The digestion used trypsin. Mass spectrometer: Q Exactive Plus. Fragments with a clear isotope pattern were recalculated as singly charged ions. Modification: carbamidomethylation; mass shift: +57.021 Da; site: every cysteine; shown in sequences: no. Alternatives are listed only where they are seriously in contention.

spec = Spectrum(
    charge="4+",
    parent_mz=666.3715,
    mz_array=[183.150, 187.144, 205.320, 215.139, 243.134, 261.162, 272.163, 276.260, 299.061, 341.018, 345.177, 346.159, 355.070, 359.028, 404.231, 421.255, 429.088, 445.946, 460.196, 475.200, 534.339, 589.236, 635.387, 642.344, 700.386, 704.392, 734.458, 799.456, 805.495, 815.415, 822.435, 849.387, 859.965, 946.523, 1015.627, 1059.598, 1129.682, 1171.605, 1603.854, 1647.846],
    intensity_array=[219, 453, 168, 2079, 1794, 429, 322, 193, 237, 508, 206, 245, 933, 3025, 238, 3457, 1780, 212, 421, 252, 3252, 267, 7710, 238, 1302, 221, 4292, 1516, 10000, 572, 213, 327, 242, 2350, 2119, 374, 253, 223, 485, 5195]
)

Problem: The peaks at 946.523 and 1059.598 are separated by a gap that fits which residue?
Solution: Delta = 113.075; match: leucine or isoleucine (L/I) (residue mass 113.084).

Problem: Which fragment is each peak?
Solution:
421.255 y3 +FVR
534.339 y4 +I
635.387 y5 +T
734.458 y6 +V
805.495 y7 +A
1015.627 y9 +PL
1129.682 y10 +N
1603.854 y14
243.134 b2 +IE
700.386 b6
799.456 b7 +V
946.523 b8 +F
1059.598 b9 +I
1647.846 b14
404.231 y3-NH3
815.415 b14-H2O++
215.139 a2
272.163 int. AVT
345.177 int. TDK
460.196 int. GCKN
475.200 int. EGCK

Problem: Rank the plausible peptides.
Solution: IETDKLVFIEGCKNPLAVTIFVR, probability 0.99

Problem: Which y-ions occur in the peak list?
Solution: y3, y4, y5, y6, y7, y9, y10 and y14.

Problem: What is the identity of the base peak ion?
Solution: Peak at m/z 805.495, assigned y7: the last 7 residues (AVTIFVR), charge 1+.

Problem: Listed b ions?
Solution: b2, b6, b7, b8, b9 and b14.